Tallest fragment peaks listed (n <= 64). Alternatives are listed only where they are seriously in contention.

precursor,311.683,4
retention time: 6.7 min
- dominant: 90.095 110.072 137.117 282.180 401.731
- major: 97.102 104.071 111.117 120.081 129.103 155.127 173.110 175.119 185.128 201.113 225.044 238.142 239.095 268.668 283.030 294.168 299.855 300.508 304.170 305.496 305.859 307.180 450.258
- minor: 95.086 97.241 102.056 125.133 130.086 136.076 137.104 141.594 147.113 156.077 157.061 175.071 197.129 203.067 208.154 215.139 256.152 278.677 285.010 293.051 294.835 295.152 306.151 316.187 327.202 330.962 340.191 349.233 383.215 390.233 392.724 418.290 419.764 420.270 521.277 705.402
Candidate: AK(+8.01)HPPGTEK(+8.01)PR(+10.01)
Chance of being right: 99%
Molecular formula: C35[13C]18H88N10[15N]8O15 | Theoretical neutral mass: 1242.7043 Da | Intensity explained: 29% | Cleavages seen: 7 of 10 | Observed mass: 1242.703 Da | Stretches of unproven order: A1-K2, G6-E8
Ions assigned: {"102.06": "E immonium", "110.07": "H immonium", "141.59": "y2²⁺", "173.11": "b3²⁺", "185.13": "y1", "208.15": "b2", "282.18": "y2", "300.51": "y8³⁺", "307.18": "p-H2O⁴⁺", "327.20": "b3-H2O", "340.19": "b7-H2O²⁺", "392.72": "y7-H2O²⁺", "401.73": "y7²⁺", "418.29": "y3", "450.26": "y8²⁺", "705.40": "y6"}

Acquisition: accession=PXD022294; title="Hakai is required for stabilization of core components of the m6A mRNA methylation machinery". Organism(s): Drosophila melanogaster. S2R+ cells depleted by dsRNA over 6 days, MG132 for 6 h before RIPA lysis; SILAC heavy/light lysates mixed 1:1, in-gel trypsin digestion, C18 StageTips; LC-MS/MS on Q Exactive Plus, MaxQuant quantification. Sample details: strain: S2R+; material: cells; silac mix: Hakai knockdown (heavy) vs lacZ control knockdown (light), forward. Peptides were produced with trypsin as the protease. Spectra from Q Exactive Plus, fragmentation method HCD.